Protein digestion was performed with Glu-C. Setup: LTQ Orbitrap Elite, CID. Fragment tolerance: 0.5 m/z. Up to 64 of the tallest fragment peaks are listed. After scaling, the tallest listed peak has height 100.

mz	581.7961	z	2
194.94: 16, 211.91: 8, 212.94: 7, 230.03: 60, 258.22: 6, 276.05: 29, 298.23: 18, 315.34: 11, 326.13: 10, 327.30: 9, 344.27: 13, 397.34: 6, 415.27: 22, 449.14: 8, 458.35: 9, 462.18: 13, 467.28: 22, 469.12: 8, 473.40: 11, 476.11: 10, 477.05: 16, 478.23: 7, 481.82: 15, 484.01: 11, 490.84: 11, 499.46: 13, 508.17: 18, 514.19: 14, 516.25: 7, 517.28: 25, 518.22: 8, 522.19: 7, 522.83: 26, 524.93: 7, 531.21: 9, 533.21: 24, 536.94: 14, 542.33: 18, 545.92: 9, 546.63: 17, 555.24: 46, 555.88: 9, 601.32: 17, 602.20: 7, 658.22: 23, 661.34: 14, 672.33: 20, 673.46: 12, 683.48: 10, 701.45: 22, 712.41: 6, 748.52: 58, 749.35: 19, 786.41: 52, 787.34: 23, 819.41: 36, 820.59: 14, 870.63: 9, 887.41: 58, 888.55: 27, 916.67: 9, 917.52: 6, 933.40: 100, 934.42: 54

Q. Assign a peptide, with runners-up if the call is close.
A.
- TQNASKAWKE - 0.99

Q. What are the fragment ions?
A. y2 (276.05), y3 (462.18), y4 (533.21), y5 (661.34), y6 (748.52), y7 (819.41), y8 (933.40), y8(2+) (467.28), y9(2+) (531.21), b2 (230.03), b3 (344.27), b4 (415.27), b7 (701.45), b8 (887.41), y2-18 (258.22), y4-17 (516.25), y9-18(2+) (522.19), b2-18 (211.91), b3-18 (326.13), b4-18 (397.34), y6 isotope (749.35), y7 isotope (820.59), b8 isotope (888.55), y8 isotope (934.42)

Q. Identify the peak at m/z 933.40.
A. mz=933.40; ion=y8; description=the last 8 residues (NASKAWKE), charge 1+